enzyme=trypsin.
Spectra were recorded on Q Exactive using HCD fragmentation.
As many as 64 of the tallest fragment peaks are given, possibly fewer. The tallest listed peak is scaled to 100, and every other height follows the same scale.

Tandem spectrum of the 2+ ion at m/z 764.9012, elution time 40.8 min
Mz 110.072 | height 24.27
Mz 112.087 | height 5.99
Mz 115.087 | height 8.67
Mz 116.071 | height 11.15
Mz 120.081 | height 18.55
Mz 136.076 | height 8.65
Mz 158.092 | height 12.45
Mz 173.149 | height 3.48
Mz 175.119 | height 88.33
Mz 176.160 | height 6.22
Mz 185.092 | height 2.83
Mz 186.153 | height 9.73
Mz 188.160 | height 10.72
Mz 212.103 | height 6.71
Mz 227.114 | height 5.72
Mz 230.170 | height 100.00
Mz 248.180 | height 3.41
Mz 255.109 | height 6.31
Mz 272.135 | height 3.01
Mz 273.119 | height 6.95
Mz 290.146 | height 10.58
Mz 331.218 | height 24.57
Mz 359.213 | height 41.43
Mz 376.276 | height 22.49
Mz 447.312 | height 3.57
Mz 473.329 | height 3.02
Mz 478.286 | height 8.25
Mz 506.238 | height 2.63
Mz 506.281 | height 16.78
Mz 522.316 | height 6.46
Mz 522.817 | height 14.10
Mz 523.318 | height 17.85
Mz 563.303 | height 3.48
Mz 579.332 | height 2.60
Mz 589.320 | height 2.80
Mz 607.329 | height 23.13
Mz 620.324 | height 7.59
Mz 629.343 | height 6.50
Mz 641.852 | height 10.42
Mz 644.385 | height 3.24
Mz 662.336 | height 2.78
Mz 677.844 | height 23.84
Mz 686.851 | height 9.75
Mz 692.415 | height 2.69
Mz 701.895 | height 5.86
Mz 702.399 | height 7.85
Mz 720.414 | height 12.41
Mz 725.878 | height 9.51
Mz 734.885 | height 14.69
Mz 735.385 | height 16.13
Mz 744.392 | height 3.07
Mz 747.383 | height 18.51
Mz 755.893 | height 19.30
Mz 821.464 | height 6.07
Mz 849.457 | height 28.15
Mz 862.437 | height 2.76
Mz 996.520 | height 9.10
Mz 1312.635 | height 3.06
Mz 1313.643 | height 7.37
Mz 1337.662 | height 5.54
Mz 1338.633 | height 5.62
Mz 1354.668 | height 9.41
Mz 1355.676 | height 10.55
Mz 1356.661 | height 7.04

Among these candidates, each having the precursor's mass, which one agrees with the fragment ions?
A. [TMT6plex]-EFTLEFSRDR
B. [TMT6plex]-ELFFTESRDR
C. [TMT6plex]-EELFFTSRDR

(A)

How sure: very strong
Peaks accounted for:
y1 175.119
y2 290.146
b1 359.213
b2 506.281
b3 607.329
b4 720.414
b5 849.457
b6 996.520
b9^2 677.844
y1-17 158.092
y2-18 272.135
y2-17 273.119
y5-18 662.336
b3-18 589.320
b4-18 702.399
b9-17 1337.662
a1 331.218
a2 478.286
a3 579.332
a4 692.415
a5 821.464
precursor-18^2 755.893
internal FSRD 506.238
imm R-17 112.087
imm F 120.081
intact tag 230.170